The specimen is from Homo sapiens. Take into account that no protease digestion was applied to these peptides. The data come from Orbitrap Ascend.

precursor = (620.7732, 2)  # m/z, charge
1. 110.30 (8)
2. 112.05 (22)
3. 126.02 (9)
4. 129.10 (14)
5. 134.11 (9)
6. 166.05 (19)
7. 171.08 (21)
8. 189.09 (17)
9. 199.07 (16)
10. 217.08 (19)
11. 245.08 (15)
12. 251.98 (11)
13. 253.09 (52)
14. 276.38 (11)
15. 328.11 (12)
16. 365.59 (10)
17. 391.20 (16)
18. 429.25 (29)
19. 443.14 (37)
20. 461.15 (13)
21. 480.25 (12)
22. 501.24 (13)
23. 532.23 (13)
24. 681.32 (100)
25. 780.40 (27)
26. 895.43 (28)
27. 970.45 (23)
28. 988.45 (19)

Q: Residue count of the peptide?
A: 11 residues.

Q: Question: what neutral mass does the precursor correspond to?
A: 1239.532 Da [(m/z − 1.00728) × 2].

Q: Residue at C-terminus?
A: Methionine [M].

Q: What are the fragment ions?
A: 166.05 y1, 253.09 y2, 480.25 y4, 681.32 y6, 780.40 y7, 895.43 y8, 217.08 b2, 461.15 b4, 988.45 b9, 199.07 b2-H2O, 328.11 b3-H2O, 443.14 b4-H2O, 970.45 b9-H2O, 189.09 a2, 245.08 ED internal, 429.25 VSNK internal

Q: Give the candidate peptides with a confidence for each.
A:
#1 ESEDVSNKVSM(ox) (99%)

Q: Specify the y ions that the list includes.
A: y1, y2, y4, y6, y7 and y8.

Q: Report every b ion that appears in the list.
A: b2, b4 and b9.